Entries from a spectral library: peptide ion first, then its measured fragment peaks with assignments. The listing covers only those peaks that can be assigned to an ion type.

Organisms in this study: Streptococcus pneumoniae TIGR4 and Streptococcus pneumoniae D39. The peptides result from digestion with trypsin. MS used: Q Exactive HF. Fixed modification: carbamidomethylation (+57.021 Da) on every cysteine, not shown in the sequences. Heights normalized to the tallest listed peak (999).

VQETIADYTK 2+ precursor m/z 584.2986
(84.082, 514) "imm K-NH3"
(86.097, 692) "imm L/I"
(129.102, 840) "y1-H2O"
(130.086, 198) "y1-NH3"
(136.077, 999) "imm Y"
(147.112, 468) "y1"
(211.109, 385) "b2-NH3"
(228.135, 560) "b2"
(248.163, 300) "y2"
(411.223, 509) "y3"
(526.260, 405) "y4"
(597.285, 482) "y5"
(811.424, 223) "y7"
Probability: 99%

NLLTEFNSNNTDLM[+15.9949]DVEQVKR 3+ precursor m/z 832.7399
(175.119, 228) "y1"
(187.145, 33) "internal-LT-CO"
(197.128, 50) "internal-LT-H2O"
(200.139, 999) "a2"
(202.082, 57) "internal-NS"
(203.101, 45) "internal-TE-CO"
(211.107, 30) "b2-NH3"
(215.141, 62) "internal-LT"
(228.134, 403) "b2"
(231.099, 117) "internal-TE"
(262.118, 48) "internal-FN"
(277.116, 27) "internal-EF"
(303.214, 110) "y2"
(323.211, 53) "b3-H2O"
(324.194, 52) "b3-NH3"
(326.169, 60) "internal-LTE-H2O"
(341.218, 304) "b3"
(344.180, 33) "internal-LTE"
(378.168, 35) "internal-TEF"
(402.283, 66) "y3"
(424.251, 35) "b4-H2O"
(530.336, 154) "y4"
(642.353, 31) "y5-NH3"
(659.392, 163) "y5"
(758.457, 197) "y6"
(824.386, 35) "y14-NH3++"
(873.480, 188) "y7"
(1078.501, 45) "y18++"
(1248.594, 83) "b11"
Probability: 99%

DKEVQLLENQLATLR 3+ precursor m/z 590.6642
(175.119, 342) "y1"
(244.132, 88) "b2"
(271.172, 91) "y2-NH3"
(355.160, 107) "b3-H2O"
(373.167, 142) "b3"
(389.247, 248) "y3"
(460.284, 999) "y4"
(472.237, 102) "b4"
(573.370, 519) "y5"
(600.302, 126) "b5"
(701.427, 152) "y6"
(713.375, 321) "b6"
(815.466, 301) "y7"
(826.452, 138) "b7"
(944.498, 197) "y8"
Probability: 99%

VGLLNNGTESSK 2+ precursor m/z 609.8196
(86.097, 999) "imm L/I"
(129.102, 224) "a2"
(130.085, 81) "y1-NH3"
(147.113, 205) "y1"
(157.097, 174) "b2"
(270.182, 270) "b3"
(321.176, 162) "y3"
(450.218, 77) "y4"
(722.331, 187) "y7"
(819.343, 74) "y8-NH3"
(836.371, 266) "y8"
(949.449, 122) "y9"
Probability: 99%